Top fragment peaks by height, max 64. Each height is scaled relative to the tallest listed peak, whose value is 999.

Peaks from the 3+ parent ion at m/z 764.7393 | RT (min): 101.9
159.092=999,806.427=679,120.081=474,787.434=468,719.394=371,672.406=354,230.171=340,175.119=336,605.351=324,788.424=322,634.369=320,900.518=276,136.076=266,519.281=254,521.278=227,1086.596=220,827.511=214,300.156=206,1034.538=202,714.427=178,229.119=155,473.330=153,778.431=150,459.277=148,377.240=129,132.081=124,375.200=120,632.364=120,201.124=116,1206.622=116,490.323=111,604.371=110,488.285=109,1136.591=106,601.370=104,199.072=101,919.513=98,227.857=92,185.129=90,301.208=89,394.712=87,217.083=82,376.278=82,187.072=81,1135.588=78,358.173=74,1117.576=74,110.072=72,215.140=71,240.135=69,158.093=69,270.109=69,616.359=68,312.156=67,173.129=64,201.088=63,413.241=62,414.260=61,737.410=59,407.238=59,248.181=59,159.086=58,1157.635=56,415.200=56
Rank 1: (+229.16)-FLDNSIDTAWLDALIAER
Estimated probability: 0.99
Molecular formula: C101[13C]4H163N24[15N]O32
Share of listed intensity explained: 71%
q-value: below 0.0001
Protein: Acetyl-CoA carboxylase, isoform A (Acc, A1Z784)
Protein positions: 740-757
Organism: Drosophila melanogaster
What each peak is:
120.081 imm(F)
158.093 y1-NH3
159.092 imm(W)
173.129 int. SI-CO
175.119 y1
185.129 int. AL
187.072 int. DA
199.072 int. DT-H2O
201.088 int. AE
201.124 int. SI
217.083 int. DT
229.119 int. LD
230.171 tag ion
300.156 int. LDA
358.173 y3-NH3
375.200 y3
377.240 b1
413.241 int. LDAL
415.200 int. WLD
488.285 y4
490.323 b2
601.370 y5
605.351 b3
672.406 y6
719.394 b4
778.431 a5
787.434 y7
788.424 b5-H2O
806.427 b5
900.518 y8
919.513 b6
1034.538 b7
1086.596 y9
1117.576 b8-H2O
1135.588 b8
1136.591 b8 M+1
1157.635 y10
1206.622 b9

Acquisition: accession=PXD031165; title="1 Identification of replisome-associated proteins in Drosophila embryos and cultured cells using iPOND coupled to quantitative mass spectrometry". The sample under study is from Drosophila melanogaster. Experimental condition: extract: iPOND streptavidin pull-down of EdU-labelled nascent chromatin; multiplexed conditions: EdU pulse and thymidine chase replicates. The proteins were cleaved with trypsin. Fragment ions were generated by HCD.